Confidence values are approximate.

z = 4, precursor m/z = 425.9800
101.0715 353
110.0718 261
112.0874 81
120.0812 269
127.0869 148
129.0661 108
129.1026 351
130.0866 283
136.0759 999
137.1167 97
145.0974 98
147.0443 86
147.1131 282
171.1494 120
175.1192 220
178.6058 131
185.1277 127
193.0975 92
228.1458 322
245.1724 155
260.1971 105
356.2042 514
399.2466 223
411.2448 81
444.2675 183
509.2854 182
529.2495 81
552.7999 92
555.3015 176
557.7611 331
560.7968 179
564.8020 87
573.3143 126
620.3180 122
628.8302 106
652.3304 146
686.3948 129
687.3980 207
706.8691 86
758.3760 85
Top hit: RAQAQQGHRPYFLK as its M+1 isotope [weak]; or RAQAQQ(deam)GHRPYFLK [very weak]; or RAQAQ(deam)QGHRPYFLK [very weak]
Organism: Homo sapiens
Precursor neutral mass: 1699.891 Da (M+1 peak)
What each peak is, taking the likeliest candidate: 101.0715 [imm Q], 110.0718 [imm H], 112.0874 [imm R-NH3], 120.0812 [imm F], 129.1026 [y1-H2O], 130.0866 [y1-NH3], 136.0759 [imm Y], 147.1131 [y1], 178.6058 [b3++], 228.1458 [b2], 260.1971 [y2], 356.2042 [b3], 509.2854 [y8++], 555.3015 [b5], 564.8020 [y9-NH3++], 573.3143 [y9++], 628.8302 [y10-NH3++]

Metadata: The specimen is from Homo sapiens. Conditions of this sample: strain: HEK293; material: cells; method: SILAC labelling; fraction: 11. enzyme=trypsin. Peptide fragmentation: HCD.